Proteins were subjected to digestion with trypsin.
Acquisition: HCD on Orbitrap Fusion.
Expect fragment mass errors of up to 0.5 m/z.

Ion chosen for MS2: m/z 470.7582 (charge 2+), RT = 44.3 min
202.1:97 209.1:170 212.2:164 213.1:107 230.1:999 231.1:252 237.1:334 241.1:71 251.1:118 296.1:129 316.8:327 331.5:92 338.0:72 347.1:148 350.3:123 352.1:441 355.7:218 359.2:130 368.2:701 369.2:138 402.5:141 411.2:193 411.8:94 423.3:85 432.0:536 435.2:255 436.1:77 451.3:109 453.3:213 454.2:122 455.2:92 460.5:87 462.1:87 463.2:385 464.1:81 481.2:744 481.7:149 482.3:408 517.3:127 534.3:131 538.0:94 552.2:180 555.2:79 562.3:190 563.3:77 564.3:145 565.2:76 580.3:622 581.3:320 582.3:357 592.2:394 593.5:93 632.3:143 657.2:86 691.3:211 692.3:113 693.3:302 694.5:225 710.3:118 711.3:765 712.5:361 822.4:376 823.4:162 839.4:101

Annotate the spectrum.
368.2 y3 +HVL, 481.2 y4 +L, 241.1 y4^2+, 582.3 y5 +T, 711.3 y6 +E, 839.4 y7 +Q, 230.1 b2 +TQ, 359.2 b3 +E, 710.3 b6 +TLH, 564.3 y5-H2O, 212.2 b2-H2O, 555.2 b5-H2O, 202.1 a2, 369.2 y3 iso1, 712.5 y6 iso1

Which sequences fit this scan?
TQETLHVL
Chance of being right: 99%

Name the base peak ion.
The peak at m/z 230.1 is assigned to b2, which represents the first 2 residues (TQ), charge 1+.